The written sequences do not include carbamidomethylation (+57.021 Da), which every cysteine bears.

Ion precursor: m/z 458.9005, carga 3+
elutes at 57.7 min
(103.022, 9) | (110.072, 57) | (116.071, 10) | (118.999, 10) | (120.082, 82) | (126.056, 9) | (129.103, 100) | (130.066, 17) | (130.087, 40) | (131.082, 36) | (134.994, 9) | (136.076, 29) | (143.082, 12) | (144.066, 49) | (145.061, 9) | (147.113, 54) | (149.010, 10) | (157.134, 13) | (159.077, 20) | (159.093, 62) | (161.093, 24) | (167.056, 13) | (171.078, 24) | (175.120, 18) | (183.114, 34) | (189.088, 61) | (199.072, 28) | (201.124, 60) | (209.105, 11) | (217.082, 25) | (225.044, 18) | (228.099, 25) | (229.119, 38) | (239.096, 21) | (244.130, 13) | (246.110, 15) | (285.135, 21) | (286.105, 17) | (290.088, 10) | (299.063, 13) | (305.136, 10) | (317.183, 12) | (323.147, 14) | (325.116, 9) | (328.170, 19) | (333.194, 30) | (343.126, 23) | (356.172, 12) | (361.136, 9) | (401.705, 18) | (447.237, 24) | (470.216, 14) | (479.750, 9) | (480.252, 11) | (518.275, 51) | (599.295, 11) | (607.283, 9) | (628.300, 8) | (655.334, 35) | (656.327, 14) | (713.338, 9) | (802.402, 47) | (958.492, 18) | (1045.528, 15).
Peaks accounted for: 110.072 is imm. H | 120.082 is imm. F | 129.103 is y1-H2O | 130.087 is y1-NH3 | 145.061 is internal-SG | 147.113 is y1 | 159.093 is imm. W | 161.093 is internal-TS-CO | 171.078 is internal-TS-H2O | 189.088 is internal-TS | 199.072 is internal-DT-H2O | 201.124 is a2 | 209.105 is internal-HA | 217.082 is internal-DT | 228.099 is internal-TSG-H2O | 229.119 is b2 | 244.130 is internal-SGV | 246.110 is internal-TSG | 285.135 is internal-FH | 323.147 is internal-HAN | 328.170 is y5^2+ | 333.194 is y2 | 356.172 is internal-FHA | 361.136 is internal-DTSG | 401.705 is y6^2+ | 447.237 is y3 | 470.216 is internal-FHAN | 479.750 is y8^2+ | 480.252 is y8^2+ isotope | 518.275 is y4 | 655.334 is y5 | 802.402 is y6 | 958.492 is y8 | 1045.528 is y9
First choice: IDTSGVFHANWK [confident]
Precursor mass error: +5.0 ppm; Bond coverage: 9 of 11; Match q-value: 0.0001; Protein's organism: Kuenenia stuttgartiensis; Residues the ladder does not order: I1-D2, G5-V6

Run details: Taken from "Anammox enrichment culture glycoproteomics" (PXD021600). Species listed for the study: Candidatus Kuenenia stuttgartensis and Candidatus Brocadia sapporoensis. Conditions of this sample: material: enrichment culture biomass. Enzyme: trypsin. Peptides were fragmented with HCD and the spectra were recorded on Q Exactive.